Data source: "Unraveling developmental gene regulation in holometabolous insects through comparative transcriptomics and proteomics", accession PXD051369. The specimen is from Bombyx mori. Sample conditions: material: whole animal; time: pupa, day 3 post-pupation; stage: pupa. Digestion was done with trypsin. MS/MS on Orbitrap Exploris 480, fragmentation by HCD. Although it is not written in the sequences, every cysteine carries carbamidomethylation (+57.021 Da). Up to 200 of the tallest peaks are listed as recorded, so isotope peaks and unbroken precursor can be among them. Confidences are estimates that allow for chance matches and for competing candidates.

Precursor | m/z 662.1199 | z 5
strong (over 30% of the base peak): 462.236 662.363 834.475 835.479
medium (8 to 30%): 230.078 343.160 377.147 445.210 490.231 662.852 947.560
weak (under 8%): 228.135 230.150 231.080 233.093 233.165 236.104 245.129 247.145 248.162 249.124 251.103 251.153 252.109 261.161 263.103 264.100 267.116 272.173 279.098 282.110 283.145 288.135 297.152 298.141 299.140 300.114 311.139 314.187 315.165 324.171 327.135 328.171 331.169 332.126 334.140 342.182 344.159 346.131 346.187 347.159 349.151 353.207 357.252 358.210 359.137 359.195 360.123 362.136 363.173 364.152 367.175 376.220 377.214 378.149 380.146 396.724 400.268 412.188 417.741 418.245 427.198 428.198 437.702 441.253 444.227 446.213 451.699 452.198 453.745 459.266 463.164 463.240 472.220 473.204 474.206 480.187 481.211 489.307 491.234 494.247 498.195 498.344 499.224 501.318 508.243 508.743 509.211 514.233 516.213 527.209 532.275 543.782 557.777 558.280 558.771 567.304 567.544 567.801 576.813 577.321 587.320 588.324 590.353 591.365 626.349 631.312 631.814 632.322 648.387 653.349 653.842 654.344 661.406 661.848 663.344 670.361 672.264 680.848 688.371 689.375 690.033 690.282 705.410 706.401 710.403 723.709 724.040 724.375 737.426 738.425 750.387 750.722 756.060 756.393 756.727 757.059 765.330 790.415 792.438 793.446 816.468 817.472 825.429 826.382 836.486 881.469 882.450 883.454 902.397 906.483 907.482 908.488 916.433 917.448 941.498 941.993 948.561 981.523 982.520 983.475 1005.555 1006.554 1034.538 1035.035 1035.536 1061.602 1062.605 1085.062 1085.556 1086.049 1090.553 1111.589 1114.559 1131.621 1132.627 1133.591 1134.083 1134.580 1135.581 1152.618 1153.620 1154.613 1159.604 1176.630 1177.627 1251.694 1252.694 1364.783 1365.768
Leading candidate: YDTFYYSTPTWENHHLVFVNSGFTKPR
Certainty: 0.90
PTMs: none; Molecular formula: C156H212N38O43; Explained intensity: 17%; Bond coverage: 19 of 26; Protein: Aspartate aminotransferase (A0A8R1WID8); Neutral mass: 3305.563 Da
Annotated peaks:
a(2): 251.103
a(2) M+1: 252.109
y(2): 272.173
b(2): 279.098
y(6)^2: 353.207
b(3)-H2O: 362.136
b(3): 380.146
y(7)^2: 396.724
y(3): 400.268
y(8)^2: 453.745
a(4): 499.224
y(4): 501.318
b(4)-H2O: 509.211
b(4): 527.209
y(10)^2: 576.813
y(11)^2: 626.349
y(5): 648.387
b(5)-H2O: 672.264
y(6)-NH3: 688.371
y(6)-NH3 M+1: 689.375
y(17)^3: 690.033
b(5): 690.282
y(6): 705.410
y(18)^3: 723.709
y(18)^3 M+1: 724.040
y(18)^3 M+2: 724.375
y(19)^3: 756.060
y(19)^3 M+1: 756.393
y(19)^3 M+2: 756.727
y(19)^3 M+3: 757.059
y(7): 792.438
y(7) M+1: 793.446
y(8): 906.483
y(8) M+1: 907.482
y(8) M+2: 908.488
y(16)^2: 941.498
y(16)^2 M+1: 941.993
y(9): 1005.555
y(9) M+1: 1006.554
y(17)^2: 1034.538
y(17)^2 M+1: 1035.035
y(17)^2 M+2: 1035.536
y(18)^2: 1085.062
y(18)^2 M+1: 1085.556
y(18)^2 M+2: 1086.049
y(19)^2: 1133.591
y(19)^2 M+1: 1134.083
y(19)^2 M+2: 1134.580
y(10): 1152.618
y(10) M+1: 1153.620
y(10) M+2: 1154.613
y(11): 1251.694
y(11) M+1: 1252.694
y(12): 1364.783